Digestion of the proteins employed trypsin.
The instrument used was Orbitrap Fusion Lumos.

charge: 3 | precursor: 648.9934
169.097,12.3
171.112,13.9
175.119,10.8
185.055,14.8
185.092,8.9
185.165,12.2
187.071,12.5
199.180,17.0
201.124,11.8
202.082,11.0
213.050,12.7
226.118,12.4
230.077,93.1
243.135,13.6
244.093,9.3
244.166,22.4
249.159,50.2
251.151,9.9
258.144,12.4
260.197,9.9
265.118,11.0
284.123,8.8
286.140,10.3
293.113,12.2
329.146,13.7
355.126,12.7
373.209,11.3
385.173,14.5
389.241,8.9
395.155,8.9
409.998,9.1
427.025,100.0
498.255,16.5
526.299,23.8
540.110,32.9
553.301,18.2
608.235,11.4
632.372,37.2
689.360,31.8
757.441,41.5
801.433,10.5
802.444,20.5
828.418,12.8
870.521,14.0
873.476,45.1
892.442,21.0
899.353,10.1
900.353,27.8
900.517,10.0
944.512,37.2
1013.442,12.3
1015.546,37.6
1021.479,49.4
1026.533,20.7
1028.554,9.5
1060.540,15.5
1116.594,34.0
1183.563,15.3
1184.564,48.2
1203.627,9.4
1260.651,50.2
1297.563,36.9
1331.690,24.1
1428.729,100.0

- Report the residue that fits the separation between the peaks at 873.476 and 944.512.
  The observed gap, 71.036, agrees with the residue mass of alanine (A), 71.037.

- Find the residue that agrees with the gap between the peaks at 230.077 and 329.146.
  Observed 99.069, residue mass 99.068, matched to valine (V).

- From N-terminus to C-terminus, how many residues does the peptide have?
  Its length is 19 residues.

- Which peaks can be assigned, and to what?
  1428.73,y14
230.08,b2
1260.65,y12
873.48,y7
1015.55,y9
944.51,y8
1116.59,y10
689.36,y5
1331.69,y13
526.30,y4
802.44,y6
329.15,b3
213.05,b2-NH3
226.12,internal PAG
258.14,y2-H2O
202.08,a2
286.14,internal TSP
1203.63,y11
389.24,y3

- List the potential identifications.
  1) DNVTSPAGSTAAALYHLEK (confidence 99%)

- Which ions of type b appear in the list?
  b2 and b3.

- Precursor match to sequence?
  The calculated m/z comes out at 648.9936, for an error of -0.3 ppm.